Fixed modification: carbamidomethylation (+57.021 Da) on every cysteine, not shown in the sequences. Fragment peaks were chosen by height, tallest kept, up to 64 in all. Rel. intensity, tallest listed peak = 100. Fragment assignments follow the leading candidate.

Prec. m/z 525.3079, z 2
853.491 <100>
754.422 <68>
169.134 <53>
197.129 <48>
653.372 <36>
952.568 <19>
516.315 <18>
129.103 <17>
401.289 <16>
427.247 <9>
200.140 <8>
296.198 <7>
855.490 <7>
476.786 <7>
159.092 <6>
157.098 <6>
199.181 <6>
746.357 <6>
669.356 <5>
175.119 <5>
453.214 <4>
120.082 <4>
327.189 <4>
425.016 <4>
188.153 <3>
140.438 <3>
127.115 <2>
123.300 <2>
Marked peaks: y1 (175.12), y3 (401.29), y4 (516.32), y5 (653.37), y5^2 (327.19), y6 (754.42), y7 (853.49), y7^2 (427.25), y8 (952.57), y8^2 (476.79), b2 (197.13), b3 (296.20), a2 (169.13), int. VTHD (453.21)
Possible sequences:
- PVVTHDLLR (0.99)
PTMs: none
Molecular formula: C47H80N14O13
Theoretical neutral mass: 1048.6029 Da
Mass error: -1.6 ppm
Bonds covered: 7 of 8

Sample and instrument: The sample was sourced from Homo sapiens. The peptide ions were fragmented by HCD.